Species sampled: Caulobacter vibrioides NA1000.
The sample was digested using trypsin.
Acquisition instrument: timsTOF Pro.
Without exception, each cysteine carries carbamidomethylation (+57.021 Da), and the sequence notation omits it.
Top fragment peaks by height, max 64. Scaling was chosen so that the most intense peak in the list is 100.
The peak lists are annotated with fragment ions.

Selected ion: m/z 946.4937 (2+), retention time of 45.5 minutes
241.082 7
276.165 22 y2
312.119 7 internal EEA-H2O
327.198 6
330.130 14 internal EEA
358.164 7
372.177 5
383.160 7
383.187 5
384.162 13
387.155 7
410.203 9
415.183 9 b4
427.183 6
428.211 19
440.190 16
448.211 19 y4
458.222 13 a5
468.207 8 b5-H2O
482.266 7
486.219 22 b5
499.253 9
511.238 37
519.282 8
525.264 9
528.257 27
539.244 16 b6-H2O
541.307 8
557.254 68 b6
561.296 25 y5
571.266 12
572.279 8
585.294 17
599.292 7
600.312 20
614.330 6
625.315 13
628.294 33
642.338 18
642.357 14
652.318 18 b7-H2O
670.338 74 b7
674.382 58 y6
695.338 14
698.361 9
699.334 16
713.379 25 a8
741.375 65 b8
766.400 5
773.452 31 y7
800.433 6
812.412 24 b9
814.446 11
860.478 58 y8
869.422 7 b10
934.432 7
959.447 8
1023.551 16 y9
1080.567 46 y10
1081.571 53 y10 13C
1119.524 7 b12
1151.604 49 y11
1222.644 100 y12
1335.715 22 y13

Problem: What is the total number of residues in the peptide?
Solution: It has 19 residues.

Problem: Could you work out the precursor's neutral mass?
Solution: Neutral mass = 2 × (m/z − 1.00728) = 1890.973 Da.

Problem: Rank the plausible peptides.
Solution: GVEEAALAAGYSVLLGDTR (0.99)

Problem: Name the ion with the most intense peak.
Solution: mz=1222.644; ion=y12; description=the last 12 residues (AAGYSVLLGDTR), charge 1+

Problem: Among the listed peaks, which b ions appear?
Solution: b4, b5, b6, b7, b8, b9, b10 and b12.

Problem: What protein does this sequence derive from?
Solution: LacI-family transcriptional regulator (CCNA_01699, A0A0H3CA26), residues 80 to 98.